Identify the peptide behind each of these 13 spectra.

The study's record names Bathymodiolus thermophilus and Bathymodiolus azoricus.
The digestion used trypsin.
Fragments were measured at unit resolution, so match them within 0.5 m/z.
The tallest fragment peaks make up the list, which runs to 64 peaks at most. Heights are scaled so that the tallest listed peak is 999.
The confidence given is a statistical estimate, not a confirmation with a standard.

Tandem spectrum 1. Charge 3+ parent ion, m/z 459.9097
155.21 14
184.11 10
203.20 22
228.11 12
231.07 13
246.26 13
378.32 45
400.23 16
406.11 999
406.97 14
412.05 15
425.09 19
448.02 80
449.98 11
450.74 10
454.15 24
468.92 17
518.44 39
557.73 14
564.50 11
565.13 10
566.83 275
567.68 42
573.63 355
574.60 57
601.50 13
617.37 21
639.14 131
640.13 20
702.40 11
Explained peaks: [(518.44, "y9^2"), (566.83, "y10^2 +P"), (378.32, "y10^3"), (617.37, "y11^2 +T"), (406.11, "y11-H2O^3")]
Suggested sequence: SGTPVSFTFHLGK (0.90)

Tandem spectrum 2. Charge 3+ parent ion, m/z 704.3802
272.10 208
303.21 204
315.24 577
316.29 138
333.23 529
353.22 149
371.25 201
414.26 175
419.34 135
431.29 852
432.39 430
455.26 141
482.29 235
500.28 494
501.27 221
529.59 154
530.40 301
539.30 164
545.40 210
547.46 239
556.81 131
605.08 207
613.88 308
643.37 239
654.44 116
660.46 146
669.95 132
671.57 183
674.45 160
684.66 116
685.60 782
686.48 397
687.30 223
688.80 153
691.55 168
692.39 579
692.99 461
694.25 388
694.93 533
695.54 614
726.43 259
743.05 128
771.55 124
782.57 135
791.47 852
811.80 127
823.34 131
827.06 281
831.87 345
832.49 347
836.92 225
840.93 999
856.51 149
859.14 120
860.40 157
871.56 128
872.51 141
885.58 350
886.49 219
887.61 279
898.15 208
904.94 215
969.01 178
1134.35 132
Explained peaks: [(303.21, "y2 +QR"), (431.29, "y3 +Q"), (530.40, "y4 +V"), (771.55, "y6 +QL"), (885.58, "y7 +N"), (556.81, "y9^2 +NI"), (743.05, "y13^2"), (871.56, "y15^2 +QE"), (726.43, "b6"), (500.28, "b9^2 +TAT"), (613.88, "b11^2 +NI"), (791.47, "b14^2 +NQL"), (840.93, "b15^2 +V"), (904.94, "b16^2 +Q"), (969.01, "b17^2 +Q"), (353.22, "b3-NH3"), (605.08, "b11-H2O^2"), (782.57, "b14-H2O^2"), (414.26, "y3-NH3 or b7^2"), (886.49, "y7 iso1")]
Suggested sequence: QQLQEVTATNINQLVQQR (0.99)

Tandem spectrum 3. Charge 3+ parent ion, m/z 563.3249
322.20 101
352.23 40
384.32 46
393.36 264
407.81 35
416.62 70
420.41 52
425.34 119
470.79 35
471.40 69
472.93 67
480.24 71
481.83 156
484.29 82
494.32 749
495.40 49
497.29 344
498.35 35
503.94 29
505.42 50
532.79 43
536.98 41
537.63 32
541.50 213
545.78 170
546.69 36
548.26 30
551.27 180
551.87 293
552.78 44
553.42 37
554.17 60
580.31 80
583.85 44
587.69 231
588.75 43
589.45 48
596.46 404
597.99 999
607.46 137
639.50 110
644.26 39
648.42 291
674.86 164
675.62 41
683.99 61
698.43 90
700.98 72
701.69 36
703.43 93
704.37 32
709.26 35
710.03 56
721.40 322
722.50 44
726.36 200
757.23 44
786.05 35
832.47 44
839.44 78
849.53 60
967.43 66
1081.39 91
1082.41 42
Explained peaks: [(322.20, "y2 +FR"), (393.36, "y3 +A"), (494.32, "y4 +T"), (607.46, "y5 +L"), (721.40, "y6 +N"), (849.53, "y7 +Q"), (425.34, "y7^2"), (481.83, "y8^2 +L"), (545.78, "y9^2 +Q"), (596.46, "y10^2 +T"), (710.03, "y12^2 +NL"), (384.32, "b4"), (497.29, "b5 +L"), (726.36, "b7 +TQ"), (839.44, "b8 +L"), (420.41, "b8^2"), (967.43, "b9 +Q"), (484.29, "b9^2"), (1081.39, "b10 +N"), (541.50, "b10^2"), (597.99, "b11^2 +L"), (648.42, "b12^2 +T"), (683.99, "b13^2 +A"), (703.43, "y6-H2O"), (480.24, "b5-NH3"), (580.31, "b6-H2O"), (639.50, "b12-H2O^2"), (674.86, "b13-H2O^2"), (495.40, "y4 iso1"), (498.35, "b5 iso1"), (722.50, "y6 iso1"), (1082.41, "b10 iso1")]
Suggested sequence: VGINLTQLQNLTAFR (0.99)

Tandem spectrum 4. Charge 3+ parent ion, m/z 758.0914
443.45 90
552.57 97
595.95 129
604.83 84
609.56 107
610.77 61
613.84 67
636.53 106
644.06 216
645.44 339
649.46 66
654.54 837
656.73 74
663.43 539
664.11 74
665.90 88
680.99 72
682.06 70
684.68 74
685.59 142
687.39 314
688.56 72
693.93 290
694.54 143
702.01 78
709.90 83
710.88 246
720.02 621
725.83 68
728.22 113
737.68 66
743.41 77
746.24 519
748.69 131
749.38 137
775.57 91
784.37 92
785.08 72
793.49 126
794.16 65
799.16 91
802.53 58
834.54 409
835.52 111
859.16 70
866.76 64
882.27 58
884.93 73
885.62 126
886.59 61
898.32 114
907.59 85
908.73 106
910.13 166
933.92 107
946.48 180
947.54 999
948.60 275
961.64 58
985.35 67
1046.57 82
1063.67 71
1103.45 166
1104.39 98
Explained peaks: [(687.39, "y7"), (834.54, "y8 +F"), (947.54, "y9 +I"), (1046.57, "y10 +V"), (613.84, "b12^2"), (663.43, "b13^2 +V"), (720.02, "b14^2 +I"), (933.92, "b18^2"), (1063.67, "b21^2 +STA"), (604.83, "b12-H2O^2"), (654.54, "b13-H2O^2"), (793.49, "b15^2 or b8-H2O"), (688.56, "y7 iso1"), (835.52, "y8 iso1"), (948.60, "y9 iso1")]
Suggested sequence: ALSHSLTTLQSSVIFPALSTAK (0.90)

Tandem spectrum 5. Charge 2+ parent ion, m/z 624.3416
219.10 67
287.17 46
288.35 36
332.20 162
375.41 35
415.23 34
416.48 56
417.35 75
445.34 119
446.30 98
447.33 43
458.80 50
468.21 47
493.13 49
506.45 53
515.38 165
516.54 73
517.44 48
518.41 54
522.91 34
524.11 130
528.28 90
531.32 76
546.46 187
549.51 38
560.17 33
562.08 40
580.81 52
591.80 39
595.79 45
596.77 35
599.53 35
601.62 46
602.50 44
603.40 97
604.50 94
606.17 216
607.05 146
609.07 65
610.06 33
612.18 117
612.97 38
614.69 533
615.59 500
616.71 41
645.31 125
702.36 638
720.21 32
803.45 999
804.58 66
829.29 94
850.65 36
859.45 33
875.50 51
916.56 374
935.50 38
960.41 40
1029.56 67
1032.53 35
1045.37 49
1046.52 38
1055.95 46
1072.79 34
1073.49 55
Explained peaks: [(531.32, "y4"), (645.31, "y5 +N"), (702.36, "y6 +G"), (803.45, "y7 +T"), (916.56, "y8 +I"), (458.80, "y8^2"), (1029.56, "y9 +L"), (515.38, "y9^2"), (219.10, "b2 +AF"), (332.20, "b3 +L"), (445.34, "b4 +I"), (546.46, "b5 +T"), (603.40, "b6 +G"), (960.41, "b9 +NDQ"), (528.28, "b5-H2O"), (417.35, "a4"), (518.41, "a5"), (804.58, "y7 iso1")]
Suggested sequence: AFLITGNDQLR (0.99)

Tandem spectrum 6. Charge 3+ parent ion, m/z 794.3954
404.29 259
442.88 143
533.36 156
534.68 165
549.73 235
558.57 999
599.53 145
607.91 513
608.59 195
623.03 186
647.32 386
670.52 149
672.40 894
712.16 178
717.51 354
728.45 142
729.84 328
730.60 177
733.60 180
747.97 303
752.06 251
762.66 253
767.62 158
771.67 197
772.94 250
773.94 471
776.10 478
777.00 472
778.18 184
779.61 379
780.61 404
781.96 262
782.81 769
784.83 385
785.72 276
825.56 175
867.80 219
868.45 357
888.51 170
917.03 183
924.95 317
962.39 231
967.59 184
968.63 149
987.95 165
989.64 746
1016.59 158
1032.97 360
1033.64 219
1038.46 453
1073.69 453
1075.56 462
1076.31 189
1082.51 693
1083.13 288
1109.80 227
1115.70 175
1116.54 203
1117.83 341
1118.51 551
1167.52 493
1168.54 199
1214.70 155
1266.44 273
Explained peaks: [(404.29, "y4"), (533.36, "y5 +E"), (1038.46, "y9"), (1167.52, "y10 +E"), (1266.44, "y11 +V"), (888.51, "b7"), (1016.59, "b8 +Q"), (1115.70, "b9 +V"), (558.57, "b9^2"), (1214.70, "b10 +V"), (607.91, "b10^2"), (672.40, "b11^2 +E"), (729.84, "b12^2 +D"), (924.95, "b15^2 +EFN"), (989.64, "b16^2 +E"), (1032.97, "b17^2 +S"), (1082.51, "b18^2 +V"), (1118.51, "b19^2 +A"), (647.32, "y6 or b5"), (867.80, "y15^2 or b14^2"), (1168.54, "y10 iso1")]
Suggested sequence: FDRVELQQVVEDEFNESVAK (0.99)

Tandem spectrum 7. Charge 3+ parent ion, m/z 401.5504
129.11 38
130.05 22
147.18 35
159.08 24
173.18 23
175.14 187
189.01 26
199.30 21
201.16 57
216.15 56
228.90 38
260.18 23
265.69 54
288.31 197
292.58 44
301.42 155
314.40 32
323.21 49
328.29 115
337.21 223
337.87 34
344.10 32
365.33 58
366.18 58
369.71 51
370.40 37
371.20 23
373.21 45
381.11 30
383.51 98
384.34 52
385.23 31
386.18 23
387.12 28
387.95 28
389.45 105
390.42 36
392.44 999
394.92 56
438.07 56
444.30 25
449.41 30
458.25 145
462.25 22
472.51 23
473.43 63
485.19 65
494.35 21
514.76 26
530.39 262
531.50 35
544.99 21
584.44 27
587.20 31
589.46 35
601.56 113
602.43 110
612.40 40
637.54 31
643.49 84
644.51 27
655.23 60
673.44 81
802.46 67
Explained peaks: [(175.14, "y1 +R"), (288.31, "y2 +I"), (530.39, "y4 +EI"), (601.56, "y5 +A"), (301.42, "y5^2"), (216.15, "b2 +SK"), (473.43, "b5 +GAE"), (673.44, "b7 +EA"), (337.21, "b7^2"), (802.46, "b8 +E"), (458.25, "b9^2 +I"), (383.51, "y3-H2O"), (328.29, "b7-H2O^2"), (392.44, "b8-H2O^2"), (531.50, "y4 iso1")]
Suggested sequence: SKGAEEAEIIR (0.99)

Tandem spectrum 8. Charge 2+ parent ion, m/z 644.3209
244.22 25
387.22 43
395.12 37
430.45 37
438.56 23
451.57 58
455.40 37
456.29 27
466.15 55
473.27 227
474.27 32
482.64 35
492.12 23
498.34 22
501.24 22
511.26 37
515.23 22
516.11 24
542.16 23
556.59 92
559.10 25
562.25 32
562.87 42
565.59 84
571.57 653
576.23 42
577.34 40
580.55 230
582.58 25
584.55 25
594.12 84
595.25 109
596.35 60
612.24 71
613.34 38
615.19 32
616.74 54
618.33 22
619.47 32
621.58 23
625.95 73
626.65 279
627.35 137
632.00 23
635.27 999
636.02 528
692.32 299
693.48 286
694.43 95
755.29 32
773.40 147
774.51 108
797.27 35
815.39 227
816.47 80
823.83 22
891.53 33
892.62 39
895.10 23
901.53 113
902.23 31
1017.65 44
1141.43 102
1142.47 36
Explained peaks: [(473.27, "y4"), (773.40, "y6 +HY"), (901.53, "y7 +K"), (565.59, "y9^2 +ID"), (387.22, "b4"), (515.23, "b5 +K"), (815.39, "b7 +HY"), (1141.43, "b10 +PND"), (571.57, "b10^2"), (618.33, "y5-H2O"), (755.29, "y6-H2O"), (498.34, "b5-NH3"), (797.27, "b7-H2O"), (635.27, "precursor-H2O^2"), (474.27, "y4 iso1"), (816.47, "b7 iso1"), (1142.47, "b10 iso1")]
Suggested sequence: SAIDKHYPNDK (0.99)

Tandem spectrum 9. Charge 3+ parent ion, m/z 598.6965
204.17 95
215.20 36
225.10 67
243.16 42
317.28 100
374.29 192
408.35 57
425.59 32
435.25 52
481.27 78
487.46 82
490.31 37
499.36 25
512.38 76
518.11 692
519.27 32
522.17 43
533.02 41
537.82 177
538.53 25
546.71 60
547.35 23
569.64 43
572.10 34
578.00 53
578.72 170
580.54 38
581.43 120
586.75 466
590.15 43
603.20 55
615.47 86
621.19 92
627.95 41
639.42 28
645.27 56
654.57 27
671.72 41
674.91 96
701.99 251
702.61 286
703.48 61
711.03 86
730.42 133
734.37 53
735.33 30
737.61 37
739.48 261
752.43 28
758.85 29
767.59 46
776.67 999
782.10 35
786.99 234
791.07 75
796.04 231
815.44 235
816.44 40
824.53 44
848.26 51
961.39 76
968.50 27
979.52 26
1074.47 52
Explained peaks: [(204.17, "y2 +GK"), (317.28, "y3 +L"), (374.29, "y4 +G"), (487.46, "y5 +L"), (615.47, "y6 +Q"), (702.61, "y7 +S"), (408.35, "y8^2 +L"), (578.72, "y11^2 +INI"), (627.95, "y12^2 +V"), (776.67, "y15^2 +PLS"), (243.16, "b2 +EI"), (639.42, "b6"), (752.43, "b7 +I"), (979.52, "b9 +NI"), (490.31, "b9^2"), (654.57, "b12^2 +LSQ"), (711.03, "b13^2 +L"), (739.48, "b14^2 +G"), (796.04, "b15^2 +L"), (537.82, "b10-H2O^2"), (581.43, "b11-H2O^2"), (701.99, "b13-H2O^2"), (730.42, "b14-H2O^2"), (786.99, "b15-H2O^2"), (215.20, "a2"), (815.44, "y8 or b16-H2O^2"), (703.48, "y7 iso1")]
Suggested sequence: EIPLSVINILSQLGLGK (0.99)

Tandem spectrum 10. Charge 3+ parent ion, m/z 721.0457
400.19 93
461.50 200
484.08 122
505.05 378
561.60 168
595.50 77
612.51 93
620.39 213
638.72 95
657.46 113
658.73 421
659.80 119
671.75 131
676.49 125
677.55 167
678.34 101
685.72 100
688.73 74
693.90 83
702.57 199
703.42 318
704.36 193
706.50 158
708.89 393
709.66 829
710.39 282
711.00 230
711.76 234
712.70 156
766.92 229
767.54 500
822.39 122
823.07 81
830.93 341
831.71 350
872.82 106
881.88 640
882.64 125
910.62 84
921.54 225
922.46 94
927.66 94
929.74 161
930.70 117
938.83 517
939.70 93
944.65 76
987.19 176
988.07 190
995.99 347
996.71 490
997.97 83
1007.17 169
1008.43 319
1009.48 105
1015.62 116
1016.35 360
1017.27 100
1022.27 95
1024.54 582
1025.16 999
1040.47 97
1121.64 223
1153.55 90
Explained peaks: [(921.54, "y8"), (461.50, "y8^2"), (505.05, "y9^2 +S"), (1121.64, "y10 +I"), (561.60, "y10^2"), (766.92, "y14^2"), (830.93, "y15^2 +Q"), (881.88, "y16^2 +T"), (938.83, "y17^2 +N"), (995.99, "y18^2 +D"), (1024.54, "y19^2 +G"), (400.19, "b4"), (927.66, "b9"), (1040.47, "b10 +I"), (1153.55, "b11 +I"), (710.39, "y6 or y13^2"), (1008.43, "y9 or b19^2"), (922.46, "y8 iso1")]
Suggested sequence: IGDNTQLNAIISPNYASNKK (0.99)

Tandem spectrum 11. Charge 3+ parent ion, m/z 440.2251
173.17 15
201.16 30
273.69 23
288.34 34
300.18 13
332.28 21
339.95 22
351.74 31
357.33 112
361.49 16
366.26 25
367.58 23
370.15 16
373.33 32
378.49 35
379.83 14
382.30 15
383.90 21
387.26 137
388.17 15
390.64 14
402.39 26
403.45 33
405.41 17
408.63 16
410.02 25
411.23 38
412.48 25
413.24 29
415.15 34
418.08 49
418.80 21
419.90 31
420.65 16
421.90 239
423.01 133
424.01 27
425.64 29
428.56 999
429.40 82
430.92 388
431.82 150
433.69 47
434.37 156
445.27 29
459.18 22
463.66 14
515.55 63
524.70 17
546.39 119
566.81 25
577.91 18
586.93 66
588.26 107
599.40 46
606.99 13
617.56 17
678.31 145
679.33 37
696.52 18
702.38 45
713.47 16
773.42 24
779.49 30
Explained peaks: [(332.28, "y3 +NAK"), (445.27, "y4 +I"), (546.39, "y5 +T"), (366.26, "y7^2 +NA"), (430.92, "y8^2 +E"), (402.39, "b4"), (588.26, "b6 +GE"), (702.38, "b7 +N"), (351.74, "b7^2"), (773.42, "b8 +A"), (387.26, "b8^2"), (357.33, "y7-H2O^2"), (421.90, "y8-H2O^2"), (434.37, "precursor-H2O^3")]
Suggested sequence: KGESGENATINAK (0.99)

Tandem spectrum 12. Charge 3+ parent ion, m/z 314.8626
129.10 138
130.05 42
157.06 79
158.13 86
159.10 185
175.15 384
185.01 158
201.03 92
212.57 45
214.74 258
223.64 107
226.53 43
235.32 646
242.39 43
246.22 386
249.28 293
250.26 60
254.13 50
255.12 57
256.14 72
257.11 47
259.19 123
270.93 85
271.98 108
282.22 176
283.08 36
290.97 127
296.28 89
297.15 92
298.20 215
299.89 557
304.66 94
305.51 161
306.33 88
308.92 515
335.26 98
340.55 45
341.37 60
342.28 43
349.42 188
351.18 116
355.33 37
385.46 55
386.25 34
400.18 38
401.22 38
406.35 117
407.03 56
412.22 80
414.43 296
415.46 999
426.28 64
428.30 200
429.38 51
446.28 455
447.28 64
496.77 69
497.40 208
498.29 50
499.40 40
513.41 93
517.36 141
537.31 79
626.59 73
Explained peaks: [(175.15, "y1 +R"), (246.22, "y2 +A"), (159.10, "y3^2 +A"), (446.28, "y4 +E"), (223.64, "y4^2"), (517.36, "y5 +A"), (259.19, "y5^2"), (351.18, "y7^2 +AL"), (415.46, "y8^2 +K"), (426.28, "b4"), (497.40, "b5 +A"), (249.28, "b5^2"), (349.42, "b7^2 +EA"), (158.13, "y1-NH3"), (296.28, "b3-NH3"), (308.92, "precursor-H2O^3"), (447.28, "y4 iso1"), (498.29, "b5 iso1")]
Suggested sequence: IKALAEAAR (0.99)

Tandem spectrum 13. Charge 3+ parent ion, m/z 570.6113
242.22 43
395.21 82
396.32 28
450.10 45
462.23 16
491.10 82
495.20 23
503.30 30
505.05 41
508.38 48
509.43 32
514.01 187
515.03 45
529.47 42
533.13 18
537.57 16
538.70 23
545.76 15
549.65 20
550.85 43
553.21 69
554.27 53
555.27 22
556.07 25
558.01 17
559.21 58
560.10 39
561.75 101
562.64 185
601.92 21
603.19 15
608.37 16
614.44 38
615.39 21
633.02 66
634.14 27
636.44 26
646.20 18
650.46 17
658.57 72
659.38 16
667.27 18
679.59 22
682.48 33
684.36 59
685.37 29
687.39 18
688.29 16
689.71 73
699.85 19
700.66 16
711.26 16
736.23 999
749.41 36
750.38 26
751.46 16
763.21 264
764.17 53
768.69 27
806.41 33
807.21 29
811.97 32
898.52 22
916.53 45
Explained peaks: [(395.21, "y3 +GYR"), (508.38, "y4 +I"), (636.44, "y5 +Q"), (898.52, "y7 +DM[Oxidation]"), (514.01, "y8^2 +Q"), (684.36, "b6"), (491.10, "y4-NH3"), (561.75, "y9-NH3^2 or y9-H2O^2"), (396.32, "y3 iso1"), (685.37, "b6 iso1")]
Suggested sequence: VNVEEIQDM[Oxidation]QIGYR (0.90)